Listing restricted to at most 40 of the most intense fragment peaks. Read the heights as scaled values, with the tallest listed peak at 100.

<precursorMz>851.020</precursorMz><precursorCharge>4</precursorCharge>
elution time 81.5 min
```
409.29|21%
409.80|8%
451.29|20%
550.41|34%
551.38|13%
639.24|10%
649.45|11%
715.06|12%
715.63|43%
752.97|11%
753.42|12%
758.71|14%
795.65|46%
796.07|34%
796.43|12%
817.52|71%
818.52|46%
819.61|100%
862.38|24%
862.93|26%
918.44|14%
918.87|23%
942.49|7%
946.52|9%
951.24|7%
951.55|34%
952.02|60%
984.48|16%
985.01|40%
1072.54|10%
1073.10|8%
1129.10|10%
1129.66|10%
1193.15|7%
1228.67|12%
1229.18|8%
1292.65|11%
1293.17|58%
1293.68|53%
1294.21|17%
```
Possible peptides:
#1 [+304.2071]-K[+304.2071]K[+304.2071]PEGIYSVIDLQAEPAVVK[+304.2071] - 99%
PTMs: a TMTpro tag on the N-terminus, a TMTpro tag on K1, a TMTpro tag on K2 and a TMTpro tag on K20 | Theoretical neutral mass: 3400.0488 Da | Bond coverage: 9 of 19 | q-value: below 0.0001 | Taxon: Streptomyces formicae | Order not fixed by the main ion series: K1-I6, Y7-D11, P16-A17
Peak annotations:
y5(2+)	409.29
y1	451.29
y2	550.41
y2 iso1	551.38
y3	649.45
b12(3+)	752.97
b13(3+)	795.65
y5	817.52
y5 iso1	818.52
b15(3+)	862.38
y14(2+)	918.87
y6	946.52
b18(3+)	951.55
b19(3+)	984.48
b11(2+)	1072.54
b12(2+)	1129.10
b13(2+)	1193.15
b14(2+)	1228.67
b15(2+)	1293.17

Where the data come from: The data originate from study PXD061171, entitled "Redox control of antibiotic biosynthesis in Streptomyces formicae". The origin of the sample is Streptomyces formicae. Sample details: material: whole-cell biomass; medium: SFM agar; time: 5 days growth. Proteolytic enzyme: trypsin. The measurements used Orbitrap Eclipse as the mass spectrometer and CID for fragmentation. Fragments were measured at unit resolution, so match them within 0.5 m/z.